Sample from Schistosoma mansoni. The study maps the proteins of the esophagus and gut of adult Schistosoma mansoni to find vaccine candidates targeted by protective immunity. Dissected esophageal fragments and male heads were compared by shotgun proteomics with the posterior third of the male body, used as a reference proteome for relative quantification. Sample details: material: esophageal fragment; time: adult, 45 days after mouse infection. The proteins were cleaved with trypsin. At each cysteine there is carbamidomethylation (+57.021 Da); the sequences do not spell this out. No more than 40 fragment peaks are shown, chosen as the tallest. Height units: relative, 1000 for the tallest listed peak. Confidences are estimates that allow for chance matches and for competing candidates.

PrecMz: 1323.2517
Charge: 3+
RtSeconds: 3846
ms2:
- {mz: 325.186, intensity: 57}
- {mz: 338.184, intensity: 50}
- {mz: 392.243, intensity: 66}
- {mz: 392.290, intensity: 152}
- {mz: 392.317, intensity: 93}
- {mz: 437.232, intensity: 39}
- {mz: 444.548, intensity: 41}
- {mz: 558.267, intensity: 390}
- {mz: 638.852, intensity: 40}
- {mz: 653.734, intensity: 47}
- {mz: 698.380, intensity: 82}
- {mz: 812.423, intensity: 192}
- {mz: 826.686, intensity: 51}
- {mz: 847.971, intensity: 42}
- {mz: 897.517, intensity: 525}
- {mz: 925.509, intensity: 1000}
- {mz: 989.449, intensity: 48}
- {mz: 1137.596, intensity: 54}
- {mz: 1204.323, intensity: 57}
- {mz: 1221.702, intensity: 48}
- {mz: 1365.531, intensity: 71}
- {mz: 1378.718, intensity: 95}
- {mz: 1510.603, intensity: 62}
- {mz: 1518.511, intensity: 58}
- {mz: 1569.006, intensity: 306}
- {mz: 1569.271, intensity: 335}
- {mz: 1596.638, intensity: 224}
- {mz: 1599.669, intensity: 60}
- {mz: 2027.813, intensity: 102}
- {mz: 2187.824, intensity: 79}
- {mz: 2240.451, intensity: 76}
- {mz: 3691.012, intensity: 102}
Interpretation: AIRDEIGGIPNIEECICPNGYSGSSCESCAIGYYR (confidence 90%)
Chemical formula: C165H255N47O59S4; Calculated mass: 3966.7281 Da; Explained intensity: 63%; Bonds covered: 11 of 34; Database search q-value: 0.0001; Protein match: Laminin subunit alpha-1 (A0A5K4FDV5); Observed mass: 3966.733 Da; Order not shown by the fragments: A1-I6, P10-E13, E14-I16, P18-Y21, S22-S24, S25-E27, S28-I31, G32-Y33, Y34-R35
Assignments: b(9) (925.509) | a(9) (897.517) | y(4) (558.267) | y(14) (1596.638) | b(8) (812.423) | y(18) (2027.813) | b(13) (1378.718) | b(6) (698.380) | y(19) (2187.824) | y(11) (1365.531) | int(IPN) (325.186) | y(2) (338.184) | y(8) (989.449)